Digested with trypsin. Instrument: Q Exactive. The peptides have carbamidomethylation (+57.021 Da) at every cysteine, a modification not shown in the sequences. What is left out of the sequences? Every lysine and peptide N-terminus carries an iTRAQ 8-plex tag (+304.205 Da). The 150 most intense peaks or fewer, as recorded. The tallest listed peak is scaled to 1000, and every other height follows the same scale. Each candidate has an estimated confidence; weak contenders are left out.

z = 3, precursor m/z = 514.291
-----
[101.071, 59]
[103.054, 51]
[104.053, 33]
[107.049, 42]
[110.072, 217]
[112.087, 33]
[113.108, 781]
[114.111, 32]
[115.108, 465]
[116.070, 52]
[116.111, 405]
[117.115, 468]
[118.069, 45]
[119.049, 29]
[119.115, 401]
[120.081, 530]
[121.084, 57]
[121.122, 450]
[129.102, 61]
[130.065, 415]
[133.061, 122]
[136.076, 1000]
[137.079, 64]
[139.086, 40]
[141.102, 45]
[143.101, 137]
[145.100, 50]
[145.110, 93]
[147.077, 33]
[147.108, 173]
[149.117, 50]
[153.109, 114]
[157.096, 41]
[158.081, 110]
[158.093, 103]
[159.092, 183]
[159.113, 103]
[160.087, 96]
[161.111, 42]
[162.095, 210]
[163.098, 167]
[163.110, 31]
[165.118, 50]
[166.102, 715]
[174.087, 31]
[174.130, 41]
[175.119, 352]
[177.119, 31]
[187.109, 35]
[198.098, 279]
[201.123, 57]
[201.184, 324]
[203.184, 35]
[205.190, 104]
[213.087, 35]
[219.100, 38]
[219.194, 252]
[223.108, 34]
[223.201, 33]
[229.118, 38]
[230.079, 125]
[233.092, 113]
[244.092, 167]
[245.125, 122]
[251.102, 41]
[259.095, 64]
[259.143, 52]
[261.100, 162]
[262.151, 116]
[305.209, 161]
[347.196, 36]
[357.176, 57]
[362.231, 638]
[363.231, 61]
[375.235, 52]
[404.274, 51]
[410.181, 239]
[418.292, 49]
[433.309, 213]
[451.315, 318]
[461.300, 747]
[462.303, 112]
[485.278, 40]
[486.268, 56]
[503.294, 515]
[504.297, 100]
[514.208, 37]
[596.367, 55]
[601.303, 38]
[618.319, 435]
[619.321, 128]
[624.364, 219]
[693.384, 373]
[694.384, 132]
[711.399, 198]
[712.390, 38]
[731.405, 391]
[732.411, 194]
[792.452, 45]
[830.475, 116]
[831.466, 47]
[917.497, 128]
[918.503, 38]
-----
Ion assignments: 136.076 Y immonium; 113.108 reporter ion; 461.300 b2; 362.231 b1; 503.294 y4; 117.115 reporter ion; 115.108 reporter ion; 121.122 reporter ion; 618.319 y5; 116.111 reporter ion; 119.115 reporter ion; 731.405 y6; 693.384 b4-H2O; 175.119 y1; 624.364 b3; 433.309 a2; 711.399 b4; 732.411 y6 iso1; 244.092 int DQ; 694.384 b4-H2O iso1; 917.497 y8; 619.321 y5 iso1; 245.125 y2-NH3; 830.475 y7; 262.151 y2; 233.092 int YS-H2O; 462.303 b2 iso1; 158.093 y1-NH3; 159.113 int SV-CO; 504.297 y4 iso1; 137.079 Y immonium iso1; 363.231 b1 iso1; 101.071 Q immonium; 357.176 int IDQ; 201.123 int LS; 486.268 y4-NH3; 596.367 a3; 375.235 y3; 792.452 b5-H2O; 251.102 int YS; 485.278 y4-H2O; 229.118 int ID; 601.303 y5-NH3; 918.503 y8 iso1; 187.109 int SV; 223.108 int YS-CO; 112.087 R-NH3 immonium; 114.111 reporter ion
What it could be:
- GVYSVIDQLSR - firm
Intensity explained: 61%
Backbone bonds with an ion: 10 of 10
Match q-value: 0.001
Precursor neutral mass: 1539.851 Da